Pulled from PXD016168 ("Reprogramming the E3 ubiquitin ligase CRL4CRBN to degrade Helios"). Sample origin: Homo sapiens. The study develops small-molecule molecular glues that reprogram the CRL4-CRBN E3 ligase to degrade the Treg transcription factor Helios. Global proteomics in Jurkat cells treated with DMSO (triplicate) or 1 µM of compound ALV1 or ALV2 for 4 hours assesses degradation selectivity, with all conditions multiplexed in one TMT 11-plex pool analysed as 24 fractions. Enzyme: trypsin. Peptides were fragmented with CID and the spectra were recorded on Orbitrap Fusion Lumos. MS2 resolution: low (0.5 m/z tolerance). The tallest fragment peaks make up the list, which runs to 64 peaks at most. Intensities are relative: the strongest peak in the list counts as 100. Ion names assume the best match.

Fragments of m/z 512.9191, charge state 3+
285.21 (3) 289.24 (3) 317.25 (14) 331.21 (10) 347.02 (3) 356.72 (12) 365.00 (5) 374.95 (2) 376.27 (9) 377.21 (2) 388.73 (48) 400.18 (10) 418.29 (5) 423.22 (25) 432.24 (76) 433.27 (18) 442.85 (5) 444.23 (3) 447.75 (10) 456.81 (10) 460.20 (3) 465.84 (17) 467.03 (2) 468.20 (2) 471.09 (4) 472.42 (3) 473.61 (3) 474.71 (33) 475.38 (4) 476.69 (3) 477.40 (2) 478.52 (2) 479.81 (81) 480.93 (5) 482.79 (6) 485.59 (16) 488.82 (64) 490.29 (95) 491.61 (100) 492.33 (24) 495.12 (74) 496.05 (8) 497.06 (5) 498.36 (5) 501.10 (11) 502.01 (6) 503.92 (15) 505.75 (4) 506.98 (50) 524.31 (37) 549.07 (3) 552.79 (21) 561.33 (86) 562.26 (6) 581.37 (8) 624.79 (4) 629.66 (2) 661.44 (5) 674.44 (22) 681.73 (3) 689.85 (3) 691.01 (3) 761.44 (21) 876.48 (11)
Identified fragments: 289.24 = y3; 376.27 = y4; 433.27 = y5; 490.29 = y6; 561.33 = y7; 674.44 = y8; 761.44 = y9; 876.48 = y10; 661.44 = b3; 331.21 = b3++; 388.73 = b4++; 432.24 = b5++; 488.82 = b6++; 552.79 = b8++; 479.81 = b6-H2O++; 524.31 = b2 or b7++; 506.98 = prec-H2O+++; 562.26 = y7 M+1
Top candidate: (tmt)-M(ox)FHDSLAGGSGGR (0.99)
Mods: a TMT 6/10/11-plex tag on the N-terminus and oxidation on M1
Chemical formula: C61[13C]4H102N19[15N]O21S
Monoisotopic mass: 1535.7354 Da
Matched intensity: 57%
Bond coverage: 8 of 12
Source protein: Integrator complex subunit 5 (INTS5, Q6P9B9)
Residues: 316-328
Species: Homo sapiens
Observed mass: 1535.735 Da
Order not fixed by the main ion series: M1-H3, G11-R13